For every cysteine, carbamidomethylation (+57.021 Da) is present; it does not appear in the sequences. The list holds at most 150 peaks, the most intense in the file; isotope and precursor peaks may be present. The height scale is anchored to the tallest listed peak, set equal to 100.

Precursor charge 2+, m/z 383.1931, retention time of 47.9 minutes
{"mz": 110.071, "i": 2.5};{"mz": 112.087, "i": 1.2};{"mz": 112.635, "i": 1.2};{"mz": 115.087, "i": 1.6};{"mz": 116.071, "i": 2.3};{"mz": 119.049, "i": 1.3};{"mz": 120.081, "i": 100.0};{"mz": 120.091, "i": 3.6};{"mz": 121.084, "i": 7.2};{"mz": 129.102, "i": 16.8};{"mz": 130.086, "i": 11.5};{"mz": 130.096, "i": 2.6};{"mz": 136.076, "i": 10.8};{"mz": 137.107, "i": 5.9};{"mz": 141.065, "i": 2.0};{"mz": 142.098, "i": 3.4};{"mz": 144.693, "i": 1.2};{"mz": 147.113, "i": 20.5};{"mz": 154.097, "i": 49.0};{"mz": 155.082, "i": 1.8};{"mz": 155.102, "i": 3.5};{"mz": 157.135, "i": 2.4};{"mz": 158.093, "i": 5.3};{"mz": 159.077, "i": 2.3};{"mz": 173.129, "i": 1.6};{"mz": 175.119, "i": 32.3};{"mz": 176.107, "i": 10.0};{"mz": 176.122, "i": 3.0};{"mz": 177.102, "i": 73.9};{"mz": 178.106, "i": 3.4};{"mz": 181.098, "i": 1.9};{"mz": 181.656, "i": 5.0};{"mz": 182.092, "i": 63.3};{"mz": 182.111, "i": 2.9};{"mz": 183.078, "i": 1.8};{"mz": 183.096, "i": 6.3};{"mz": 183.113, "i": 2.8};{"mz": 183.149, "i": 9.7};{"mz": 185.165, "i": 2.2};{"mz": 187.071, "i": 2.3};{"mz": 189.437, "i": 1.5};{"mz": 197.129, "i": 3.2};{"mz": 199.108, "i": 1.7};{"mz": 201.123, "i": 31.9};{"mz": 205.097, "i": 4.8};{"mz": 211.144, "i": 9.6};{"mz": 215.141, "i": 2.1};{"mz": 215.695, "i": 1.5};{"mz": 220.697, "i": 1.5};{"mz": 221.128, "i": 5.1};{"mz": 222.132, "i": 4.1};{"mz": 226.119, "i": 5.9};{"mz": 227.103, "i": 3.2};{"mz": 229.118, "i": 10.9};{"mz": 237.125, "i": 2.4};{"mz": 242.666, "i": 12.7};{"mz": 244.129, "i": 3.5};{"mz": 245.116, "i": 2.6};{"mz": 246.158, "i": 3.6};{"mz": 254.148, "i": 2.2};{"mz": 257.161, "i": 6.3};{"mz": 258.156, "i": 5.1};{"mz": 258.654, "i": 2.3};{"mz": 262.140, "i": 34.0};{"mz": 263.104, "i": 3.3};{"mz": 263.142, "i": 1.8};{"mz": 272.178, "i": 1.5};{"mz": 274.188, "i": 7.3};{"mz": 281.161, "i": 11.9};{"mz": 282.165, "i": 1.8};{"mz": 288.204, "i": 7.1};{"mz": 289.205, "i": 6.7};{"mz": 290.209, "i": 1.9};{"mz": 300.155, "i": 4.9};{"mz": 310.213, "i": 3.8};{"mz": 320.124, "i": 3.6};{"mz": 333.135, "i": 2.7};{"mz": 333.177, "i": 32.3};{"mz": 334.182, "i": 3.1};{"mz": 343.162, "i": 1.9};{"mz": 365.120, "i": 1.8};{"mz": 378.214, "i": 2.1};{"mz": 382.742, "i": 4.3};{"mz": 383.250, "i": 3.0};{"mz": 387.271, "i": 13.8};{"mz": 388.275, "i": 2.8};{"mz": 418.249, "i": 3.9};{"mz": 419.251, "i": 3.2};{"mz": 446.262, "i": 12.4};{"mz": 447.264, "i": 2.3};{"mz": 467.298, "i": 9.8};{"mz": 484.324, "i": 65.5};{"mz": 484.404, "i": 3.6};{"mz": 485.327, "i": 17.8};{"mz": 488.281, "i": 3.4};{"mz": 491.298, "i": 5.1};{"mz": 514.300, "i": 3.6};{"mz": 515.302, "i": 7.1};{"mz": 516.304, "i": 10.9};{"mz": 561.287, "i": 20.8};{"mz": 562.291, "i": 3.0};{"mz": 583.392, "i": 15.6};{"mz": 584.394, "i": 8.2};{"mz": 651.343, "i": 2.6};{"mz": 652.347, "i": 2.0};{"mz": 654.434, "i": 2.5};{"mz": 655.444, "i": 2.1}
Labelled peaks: [(147.113, "y1"), (262.140, "y2"), (333.177, "y3"), (446.262, "y4"), (561.287, "y5"), (205.097, "b2"), (320.124, "b3"), (129.102, "y1-H2O"), (130.086, "y1-NH3"), (244.129, "y2-H2O"), (245.116, "y2-NH3"), (177.102, "a2"), (300.155, "int. DIA"), (120.081, "imm(F)"), (121.084, "imm(F) iso1"), (178.106, "a2 iso1"), (263.142, "y2 iso1"), (334.182, "y3 iso1"), (447.264, "y4 iso1"), (562.291, "y5 iso1")]
ID: GFDIADK
Probability: 99%
Molecular formula: C34H52N8O12 | Theoretical neutral mass: 764.3705 Da | Error: +1.5 ppm | Explained intensity: 37% | Backbone bonds with an ion: 5 of 6 | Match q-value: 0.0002 | From protein: Probable DNA polymerase III subunit delta (holA, P71730) | Location: 199-205 | Species: Mycobacterium tuberculosis | Neutral mass: 764.372 Da | Residues whose order the peaks leave open: G1-F2

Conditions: The biological source of the sample is Mycobacterium tuberculosis H37Rv. The peptides come from proteins digested with trypsin. MS instrument: Orbitrap Eclipse.